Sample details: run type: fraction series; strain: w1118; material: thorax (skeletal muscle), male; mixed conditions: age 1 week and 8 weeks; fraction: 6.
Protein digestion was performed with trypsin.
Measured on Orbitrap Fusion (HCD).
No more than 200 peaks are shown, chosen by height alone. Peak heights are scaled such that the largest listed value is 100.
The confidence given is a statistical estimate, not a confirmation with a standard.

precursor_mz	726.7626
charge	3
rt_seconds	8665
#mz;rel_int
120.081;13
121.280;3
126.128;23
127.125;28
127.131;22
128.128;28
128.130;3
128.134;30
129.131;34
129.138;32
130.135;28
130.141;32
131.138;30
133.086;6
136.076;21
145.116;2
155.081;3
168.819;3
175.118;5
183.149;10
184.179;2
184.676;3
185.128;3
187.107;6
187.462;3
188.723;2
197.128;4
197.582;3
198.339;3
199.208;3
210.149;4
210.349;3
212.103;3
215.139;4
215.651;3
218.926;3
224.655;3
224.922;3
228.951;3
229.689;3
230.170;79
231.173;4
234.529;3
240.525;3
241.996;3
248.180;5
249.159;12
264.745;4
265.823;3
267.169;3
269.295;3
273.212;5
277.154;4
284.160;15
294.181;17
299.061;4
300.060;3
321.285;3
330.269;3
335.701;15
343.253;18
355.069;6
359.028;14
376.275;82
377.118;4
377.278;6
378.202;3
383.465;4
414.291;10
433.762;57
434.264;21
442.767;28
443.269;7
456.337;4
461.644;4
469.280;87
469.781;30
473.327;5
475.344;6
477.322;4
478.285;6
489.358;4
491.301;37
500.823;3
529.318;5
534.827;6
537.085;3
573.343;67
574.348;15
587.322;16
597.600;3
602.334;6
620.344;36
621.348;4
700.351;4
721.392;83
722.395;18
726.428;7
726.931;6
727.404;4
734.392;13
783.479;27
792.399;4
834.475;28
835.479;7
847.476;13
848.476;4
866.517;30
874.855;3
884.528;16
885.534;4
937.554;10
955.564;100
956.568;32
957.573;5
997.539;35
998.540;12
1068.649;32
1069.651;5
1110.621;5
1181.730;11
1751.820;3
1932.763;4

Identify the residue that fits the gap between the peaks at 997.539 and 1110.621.
The gap equals 113.082 and corresponds to leucine or isoleucine (L/I), which has a residue mass of 113.084.

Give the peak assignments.
m/z 376.275: y1 +K[TMT6plex]
m/z 491.301: y2 +D
m/z 620.344: y3 +E
m/z 721.392: y4 +T
m/z 834.475: y5 +I
m/z 997.539: y6 +Y
m/z 1110.621: y7 +L
m/z 343.253: b1 +[TMT6plex]-L
m/z 573.343: b3 +TE
m/z 783.479: b5 +PL
m/z 884.528: b6 +T
m/z 955.564: b7 +A
m/z 1068.649: b8 +I
m/z 1181.730: b9 +L
m/z 602.334: y3-H2O
m/z 866.517: b6-H2O
m/z 937.554: b7-H2O
m/z 185.128: internal AI
m/z 197.128: internal LT-H2O
m/z 215.139: internal LT
m/z 249.159: internal LY-CO
m/z 277.154: internal LY
m/z 378.202: internal YIT
m/z 136.076: immonium Y
m/z 230.170: tag ion
m/z 126.128: tag reporter
m/z 127.125: tag reporter
m/z 127.131: tag reporter
m/z 128.128: tag reporter
m/z 128.130: tag reporter
m/z 128.134: tag reporter
m/z 129.131: tag reporter
m/z 129.138: tag reporter
m/z 130.135: tag reporter
m/z 130.141: tag reporter
m/z 131.138: tag reporter
m/z 231.173: tag ion isotope
m/z 377.278: y1 isotope
m/z 574.348: b3 isotope
m/z 621.348: y3 isotope
m/z 722.395: y4 isotope
m/z 835.479: y5 isotope
m/z 885.534: b6 isotope
m/z 956.568: b7 isotope
m/z 957.573: b7 2nd isotope
m/z 998.540: y6 isotope
m/z 1069.651: b8 isotope

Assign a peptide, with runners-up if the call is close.
[TMT6plex]-LTEPLTAILYITEDK[TMT6plex] (99%)

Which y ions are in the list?
y1, y2, y3, y4, y5, y6 and y7.

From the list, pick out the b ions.
b1, b3, b5, b6, b7, b8 and b9.

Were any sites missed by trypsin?
The peptide contains none.

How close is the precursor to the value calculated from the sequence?
Theoretical m/z = 726.7606, thus error = +2.7 ppm.